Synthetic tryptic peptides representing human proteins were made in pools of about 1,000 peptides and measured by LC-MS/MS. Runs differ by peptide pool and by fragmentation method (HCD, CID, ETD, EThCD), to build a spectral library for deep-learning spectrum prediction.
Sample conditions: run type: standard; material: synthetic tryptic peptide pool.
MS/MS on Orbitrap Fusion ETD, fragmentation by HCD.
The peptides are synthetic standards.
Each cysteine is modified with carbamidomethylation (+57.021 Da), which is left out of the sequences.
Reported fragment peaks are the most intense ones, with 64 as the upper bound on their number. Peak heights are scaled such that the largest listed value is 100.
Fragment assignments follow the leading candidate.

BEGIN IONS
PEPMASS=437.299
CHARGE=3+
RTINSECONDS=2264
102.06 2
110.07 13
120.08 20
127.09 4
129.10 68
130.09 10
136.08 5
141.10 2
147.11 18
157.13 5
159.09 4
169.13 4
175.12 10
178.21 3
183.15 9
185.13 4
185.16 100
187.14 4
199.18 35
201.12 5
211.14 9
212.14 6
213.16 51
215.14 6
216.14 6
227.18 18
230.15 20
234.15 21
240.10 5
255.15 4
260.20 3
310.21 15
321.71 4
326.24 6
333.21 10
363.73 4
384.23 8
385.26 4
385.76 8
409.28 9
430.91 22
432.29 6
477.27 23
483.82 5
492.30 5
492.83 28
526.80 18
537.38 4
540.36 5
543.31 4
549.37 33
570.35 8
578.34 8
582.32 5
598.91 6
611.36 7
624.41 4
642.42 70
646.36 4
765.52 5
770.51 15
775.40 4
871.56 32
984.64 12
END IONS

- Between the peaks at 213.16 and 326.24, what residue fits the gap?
  The gap amounts to 113.08; the matching residue is leucine or isoleucine (L/I) at residue mass 113.08.

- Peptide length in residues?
  12 residues.

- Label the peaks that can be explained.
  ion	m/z
y1-H2O+	129.10
y1-NH3+	130.09
y1+	147.11
internal PL-CO	183.15
a2+	185.16
internal LT-CO	187.14
internal IL-CO	199.18
internal PL	211.14
internal TK-H2O	212.14
b2+	213.16
internal LT	215.14
y2-H2O+	216.14
internal IL	227.18
internal TK	230.15
y2+	234.15
internal PLV	310.21
y6++	321.71
b3+	326.24
y3+	333.21
y7++	385.76
internal PLVV	409.28
y9-H2O++	483.82
y9++	492.83
y10++	549.37
y6-H2O+	624.41
y6+	642.42
b7+	765.52
y7+	770.51
y8+	871.56
y9+	984.64

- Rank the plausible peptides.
  IVILTKPLVVSK
How sure: confident, 99%
Other possibilities: none found

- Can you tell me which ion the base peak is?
  The signal at m/z 185.16 is annotated a2+: the first 2 residues (IV), charge 1+, minus CO.

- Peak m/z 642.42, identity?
  m/z: 642.42 | Ion: y6+ | Description: the last 6 residues (PLVVSK), charge 1+